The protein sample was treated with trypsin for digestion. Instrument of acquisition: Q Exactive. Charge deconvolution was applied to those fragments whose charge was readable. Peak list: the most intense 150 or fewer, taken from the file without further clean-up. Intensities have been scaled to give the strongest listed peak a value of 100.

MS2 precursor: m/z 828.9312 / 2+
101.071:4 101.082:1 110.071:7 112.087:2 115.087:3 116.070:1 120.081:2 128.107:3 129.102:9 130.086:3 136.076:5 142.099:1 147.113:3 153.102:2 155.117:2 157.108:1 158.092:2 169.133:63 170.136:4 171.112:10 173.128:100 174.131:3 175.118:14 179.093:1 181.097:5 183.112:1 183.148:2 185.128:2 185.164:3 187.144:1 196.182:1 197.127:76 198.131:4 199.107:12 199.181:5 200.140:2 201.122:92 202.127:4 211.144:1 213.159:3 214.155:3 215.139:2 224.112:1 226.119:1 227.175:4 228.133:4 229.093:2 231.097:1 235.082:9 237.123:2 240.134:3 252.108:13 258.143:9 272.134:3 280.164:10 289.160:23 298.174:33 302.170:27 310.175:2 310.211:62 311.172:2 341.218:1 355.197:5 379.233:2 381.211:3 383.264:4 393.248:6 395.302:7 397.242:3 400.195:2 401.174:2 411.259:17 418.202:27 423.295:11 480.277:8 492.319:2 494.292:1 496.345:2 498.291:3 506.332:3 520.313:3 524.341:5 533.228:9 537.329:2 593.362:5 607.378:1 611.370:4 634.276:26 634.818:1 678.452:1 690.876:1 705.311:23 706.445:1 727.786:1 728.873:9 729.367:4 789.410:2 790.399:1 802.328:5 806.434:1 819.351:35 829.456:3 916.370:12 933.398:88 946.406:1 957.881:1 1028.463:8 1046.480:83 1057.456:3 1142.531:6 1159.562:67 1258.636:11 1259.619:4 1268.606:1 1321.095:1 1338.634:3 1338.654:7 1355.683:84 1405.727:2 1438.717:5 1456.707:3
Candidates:
#1 TVTPVLLNNATDENR (confidence 0.99)
Calculated mass: 1655.8479 Da; Precursor mass error: -0.0 ppm; Intensity explained: 86%; Backbone bonds with an ion: 13 of 14; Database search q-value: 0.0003; Measured neutral mass: 1655.848 Da
Peak identities: y1+ (175.118) | y2+ (289.160) | y3+ (418.202) | y4+ (533.228) | y5+ (634.276) | y6+ (705.311) | y7+ (819.351) | y8+ (933.398) | y9+ (1046.480) | y10+ (1159.562) | y11+ (1258.636) | y12+ (1355.683) | y13++ (728.873) | b2+ (201.122) | b3+ (302.170) | b5+ (498.291) | b6+ (611.370) | y1-H2O+ (157.108) | y1-NH3+ (158.092) | y2-NH3+ (272.134) | y3-H2O+ (400.195) | y3-NH3+ (401.174) | y7-NH3+ (802.328) | y8-NH3+ (916.370) | y9-H2O+ (1028.463) | y10-NH3+ (1142.531) | y12-NH3+ (1338.654) | y13-H2O+ (1438.717) | b2-H2O+ (183.112) | b4-H2O+ (381.211) | b5-H2O+ (480.277) | b6-H2O+ (593.362) | b7-H2O+ (706.445) | a2+ (173.128) | int(PV-CO) (169.133) | int(TP-CO) (171.112) | int(TP-H2O) (181.097) | int(VL-CO) (185.164) | int(PV) (197.127) | int(TP) (199.107) | int(LL-CO) (199.181) | int(LN-CO) (200.140) | int(VL) (213.159) | int(LL) (227.175) | int(LN) (228.133) | int(NN) (229.093) | int(VTP-H2O) (280.164) | int(VTP) (298.174) | int(PVL) (310.211) | int(LLN) (341.218) | int(VTPV) (397.242) | int(TPVL) (411.259) | int(PVLL) (423.295) | immonium R-NH3 (112.087) | int(PV-CO) iso1 (170.136) | a2+ iso1 (174.131) | int(PV) iso1 (198.131) | b2+ iso1 (202.127)